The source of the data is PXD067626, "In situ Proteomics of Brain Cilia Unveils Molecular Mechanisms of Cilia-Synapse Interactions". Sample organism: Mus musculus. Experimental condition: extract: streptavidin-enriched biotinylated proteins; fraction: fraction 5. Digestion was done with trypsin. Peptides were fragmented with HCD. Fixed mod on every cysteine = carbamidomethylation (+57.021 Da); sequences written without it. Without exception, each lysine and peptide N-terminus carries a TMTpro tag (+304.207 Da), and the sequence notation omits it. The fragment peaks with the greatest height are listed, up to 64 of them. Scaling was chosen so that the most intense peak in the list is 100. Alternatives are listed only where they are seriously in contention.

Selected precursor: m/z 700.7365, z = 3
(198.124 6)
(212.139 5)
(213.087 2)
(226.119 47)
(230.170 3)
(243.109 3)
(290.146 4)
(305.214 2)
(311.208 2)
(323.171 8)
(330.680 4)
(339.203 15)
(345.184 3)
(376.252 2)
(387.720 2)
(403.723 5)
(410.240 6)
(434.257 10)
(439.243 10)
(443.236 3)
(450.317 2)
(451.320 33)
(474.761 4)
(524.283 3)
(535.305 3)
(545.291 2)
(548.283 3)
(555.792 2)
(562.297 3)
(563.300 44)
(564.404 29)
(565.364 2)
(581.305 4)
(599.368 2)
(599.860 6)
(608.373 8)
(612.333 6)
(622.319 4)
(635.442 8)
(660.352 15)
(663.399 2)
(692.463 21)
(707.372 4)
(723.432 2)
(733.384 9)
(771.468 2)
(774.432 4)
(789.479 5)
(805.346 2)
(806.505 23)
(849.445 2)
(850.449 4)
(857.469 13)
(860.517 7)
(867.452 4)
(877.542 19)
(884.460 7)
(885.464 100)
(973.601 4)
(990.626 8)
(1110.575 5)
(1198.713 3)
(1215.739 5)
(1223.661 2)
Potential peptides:
1. EEPPQPQLANGALK 0.99
Mods: only the fixed ones
Calculated mass: 2099.1872 Da
Error: +0.2 ppm
Share of listed intensity explained: 82%
Protein: GEL complex subunit OPTI (Rab5if, Q9CQT9)
Organism: Mus musculus
Measured neutral mass: 2099.188 Da
Fragment annotation: 198.124 (PQ-CO internal) | 226.119 (PQ internal) | 243.109 (ANG internal) | 305.214 (whole tag) | 323.171 (PPQ internal) | 339.203 (PQL internal) | 410.240 (PQLA internal) | 434.257 (b1) | 451.320 (y1) | 524.283 (PQLAN internal) | 535.305 (a2) | 545.291 (b2-H2O) | 548.283 (PPQPQ internal) | 563.300 (b2) | 564.404 (y2) | 581.305 (PQLANG internal) | 599.860 (y9-NH3 2+) | 608.373 (y9 2+) | 635.442 (y3) | 660.352 (b3) | 692.463 (y4) | 789.479 (y5-NH3) | 806.505 (y5) | 857.469 (a5) | 860.517 (y6-NH3) | 867.452 (b5-H2O) | 877.542 (y6) | 885.464 (b5) | 973.601 (y7-NH3) | 990.626 (y7) | 1110.575 (b7) | 1198.713 (y9-NH3) | 1215.739 (y9) | 1223.661 (b8)